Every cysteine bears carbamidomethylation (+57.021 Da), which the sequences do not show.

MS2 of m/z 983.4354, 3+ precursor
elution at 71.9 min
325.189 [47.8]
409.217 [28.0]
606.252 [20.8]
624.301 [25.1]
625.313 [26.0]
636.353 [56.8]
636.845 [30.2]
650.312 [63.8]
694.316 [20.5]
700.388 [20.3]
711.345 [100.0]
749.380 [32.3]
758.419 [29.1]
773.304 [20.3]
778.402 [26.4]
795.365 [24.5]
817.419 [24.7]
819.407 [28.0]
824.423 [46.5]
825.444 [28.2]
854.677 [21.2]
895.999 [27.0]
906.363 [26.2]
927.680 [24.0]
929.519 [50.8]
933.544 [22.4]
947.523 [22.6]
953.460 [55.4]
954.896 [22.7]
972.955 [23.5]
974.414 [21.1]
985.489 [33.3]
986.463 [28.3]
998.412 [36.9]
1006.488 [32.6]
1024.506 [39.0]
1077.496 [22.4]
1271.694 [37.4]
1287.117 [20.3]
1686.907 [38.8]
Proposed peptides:
1. MPGLVAGDSSFMDDGEDSLAELSNTSFR - uncertain, 60%
Fragment matches:
- 409.217: y3
- 624.301: y5
- 694.316: y6-NH3
- 711.345: y6
- 824.423: y7
- 953.460: y8
- 1006.488: y9-H2O
- 1024.506: y9

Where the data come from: Sampled organism(s): Arabidopsis thaliana. Conditions of this sample: extract: IgG bead affinity purification, in-gel tryptic digest. Digest: trypsin. What were the spectra measured on? maXis.